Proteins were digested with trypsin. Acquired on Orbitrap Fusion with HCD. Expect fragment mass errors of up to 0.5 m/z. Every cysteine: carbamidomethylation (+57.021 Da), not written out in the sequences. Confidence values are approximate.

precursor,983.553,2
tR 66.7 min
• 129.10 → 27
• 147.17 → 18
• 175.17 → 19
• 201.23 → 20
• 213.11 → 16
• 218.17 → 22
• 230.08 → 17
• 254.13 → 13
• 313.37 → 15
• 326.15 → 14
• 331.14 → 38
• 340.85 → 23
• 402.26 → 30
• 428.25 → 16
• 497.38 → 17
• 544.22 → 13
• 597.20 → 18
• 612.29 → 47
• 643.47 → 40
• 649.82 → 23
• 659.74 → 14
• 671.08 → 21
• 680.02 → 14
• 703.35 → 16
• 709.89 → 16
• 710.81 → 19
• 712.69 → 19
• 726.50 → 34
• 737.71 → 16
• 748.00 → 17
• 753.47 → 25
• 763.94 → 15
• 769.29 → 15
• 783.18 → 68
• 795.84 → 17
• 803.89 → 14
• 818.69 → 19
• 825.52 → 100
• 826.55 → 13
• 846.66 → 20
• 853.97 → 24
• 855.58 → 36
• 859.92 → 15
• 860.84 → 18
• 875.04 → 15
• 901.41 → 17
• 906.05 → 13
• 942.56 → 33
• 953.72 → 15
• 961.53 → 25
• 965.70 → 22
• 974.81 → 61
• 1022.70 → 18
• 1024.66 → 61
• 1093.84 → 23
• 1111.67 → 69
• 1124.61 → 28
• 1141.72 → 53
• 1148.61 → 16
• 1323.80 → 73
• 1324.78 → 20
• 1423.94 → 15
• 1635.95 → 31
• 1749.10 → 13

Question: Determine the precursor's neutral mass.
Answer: A neutral mass of 1965.091 Da follows from (m/z − 1.00728) × 2.

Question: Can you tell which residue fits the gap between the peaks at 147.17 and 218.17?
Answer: The gap comes to 71.00. The residue that fits is alanine (A), residue mass 71.04.

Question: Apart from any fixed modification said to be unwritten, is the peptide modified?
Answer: No, nothing to report.

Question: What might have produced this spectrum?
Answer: VIRDLLDQASPDQIALAK
ID confidence: confident, 99%
Alternatives: none in contention

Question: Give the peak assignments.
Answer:
147.17: y1
218.17: y2
331.14: y3
402.26: y4
643.47: y6
855.58: y8
942.56: y9
1141.72: y11
213.11: b2
825.52: b7
953.72: b8
1024.66: b9
1111.67: b10
1323.80: b12
726.50: b13++
783.18: b14++
1635.95: b15
818.69: b15++
1749.10: b16
875.04: b16++
129.10: y1-H2O
201.23: y2-NH3
497.38: y5-H2O
1124.61: y11-NH3
974.81: precursor-H2O++
826.55: b7 iso1
1324.78: b12 iso1

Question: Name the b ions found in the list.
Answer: b2, b7, b8, b9, b10, b12, b13, b14, b15 and b16.